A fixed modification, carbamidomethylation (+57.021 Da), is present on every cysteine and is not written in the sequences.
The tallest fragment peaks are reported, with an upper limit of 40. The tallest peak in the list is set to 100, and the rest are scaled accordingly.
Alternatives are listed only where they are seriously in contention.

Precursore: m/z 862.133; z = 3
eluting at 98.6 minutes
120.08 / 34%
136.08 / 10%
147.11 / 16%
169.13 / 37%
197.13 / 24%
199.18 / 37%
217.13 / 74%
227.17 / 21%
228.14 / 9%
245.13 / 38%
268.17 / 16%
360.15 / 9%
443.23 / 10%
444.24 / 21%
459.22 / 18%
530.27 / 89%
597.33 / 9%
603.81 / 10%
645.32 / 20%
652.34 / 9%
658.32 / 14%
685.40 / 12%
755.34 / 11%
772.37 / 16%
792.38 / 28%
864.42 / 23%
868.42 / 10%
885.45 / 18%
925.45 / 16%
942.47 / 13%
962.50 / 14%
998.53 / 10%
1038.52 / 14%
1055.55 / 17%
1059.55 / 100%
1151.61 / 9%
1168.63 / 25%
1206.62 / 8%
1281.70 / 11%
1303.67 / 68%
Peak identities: y1 +K = 147.11 | y4 +PEA = 444.24 | y6 +NS = 645.32 | y7 +F = 792.38 | y9 +VA = 962.50 | y10 +P = 1059.55 | y10(2+) = 530.27 | y11 +F = 1206.62 | y11(2+) = 603.81 | y12 +P = 1303.67 | y12(2+) = 652.34 | b2 +IL = 227.17 | b6 = 685.40 | b9 +AQN = 998.53 | b11 +LG = 1168.63 | b12 +L = 1281.70 | b11-17 = 1151.61 | a2 = 199.18 | PV-28 internal = 169.13 | PV internal = 197.13 | PF-28 internal = 217.13 | NL internal = 228.14 | PF internal = 245.13 | GLP internal = 268.17 | PDF internal = 360.15 | PDFV internal = 459.22 | PDFVAQ internal = 658.32 | imm. F = 120.08
Shortlist:
#1 ILPDFVAQNLGLPFPVAFNSPEAK (confident)
Monoisotopic mass: 2583.3737 Da
Intensity explained: 82%
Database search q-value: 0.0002
Protein match: Uncharacterized protein (Mp_7g11420, A0AAF6BYE8)
Protein's organism: Marchantia polymorpha
Residues the ladder does not order: P3-V6, A7-N9, L10-G11, V16-A17, N19-S20, P21-A23

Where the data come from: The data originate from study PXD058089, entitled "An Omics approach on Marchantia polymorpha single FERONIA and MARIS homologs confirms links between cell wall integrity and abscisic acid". Sample species: Marchantia polymorpha. The proteins had been digested by trypsin. MS instrument: Q Exactive Plus | fragmentation: HCD.